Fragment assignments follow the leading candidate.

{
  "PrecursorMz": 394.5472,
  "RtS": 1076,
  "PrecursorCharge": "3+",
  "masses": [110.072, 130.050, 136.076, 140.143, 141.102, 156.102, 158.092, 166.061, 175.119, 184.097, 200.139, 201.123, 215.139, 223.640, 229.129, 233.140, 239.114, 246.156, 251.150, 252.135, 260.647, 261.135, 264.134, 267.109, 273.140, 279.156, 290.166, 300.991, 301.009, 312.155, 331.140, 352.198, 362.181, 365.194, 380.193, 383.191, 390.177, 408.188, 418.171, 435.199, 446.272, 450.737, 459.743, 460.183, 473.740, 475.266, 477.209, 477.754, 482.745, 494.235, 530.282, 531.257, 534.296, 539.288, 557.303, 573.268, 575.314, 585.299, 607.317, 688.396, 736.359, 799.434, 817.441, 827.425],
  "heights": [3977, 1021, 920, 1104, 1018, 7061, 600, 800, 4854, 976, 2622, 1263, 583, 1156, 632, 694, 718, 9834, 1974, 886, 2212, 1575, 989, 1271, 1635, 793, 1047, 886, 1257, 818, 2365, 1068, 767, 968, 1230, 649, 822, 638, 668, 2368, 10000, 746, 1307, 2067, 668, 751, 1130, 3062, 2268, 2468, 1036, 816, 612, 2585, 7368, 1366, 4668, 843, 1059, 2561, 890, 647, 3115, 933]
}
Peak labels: H immonium 110.072, y1-NH3 158.092, y1 175.119, a2 200.139, y3 2+ 223.640, y2-NH3 229.129, internal HE-CO 239.114, y2 246.156, internal IH 251.150, internal HE 267.109, y4-H2O 2+ 279.156, internal IHE-H2O 362.181, b3 365.194, internal IHE 380.193, y3 446.272, b4-NH3 477.209, y7 2+ 477.754, b4 494.235, y8 2+ 534.296, y4-H2O 557.303, y4 575.314, b5 607.317, y5 688.396, b6 736.359, y6-H2O 799.434, y6 817.441
ID: NIHEIEK[Lactyl]AR
Est. probability: 90%
Modified residues: lactylation on K7 | Theoretical neutral mass: 1180.6200 Da | Precursor mass error: -0.2 ppm | Explained intensity: 58% | Bond coverage: 8 of 8 | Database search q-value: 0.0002 | Observed mass: 1180.620 Da

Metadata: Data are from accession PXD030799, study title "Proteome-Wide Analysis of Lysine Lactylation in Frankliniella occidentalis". Sample from Frankliniella sp. BIOUG14947-G11. Survey of lysine lactylation across the proteome of the western flower thrips, a vector of plant viruses. Whole thrips proteins were digested and lactylated peptides were enriched with an anti-lactyllysine antibody; there are no experimental groups. Sample conditions: material: whole insect; extract: anti-lactyllysine immunoaffinity enrichment. For digestion, trypsin was used. Mass spectrometer: Q Exactive HF. Fragmentation method: HCD.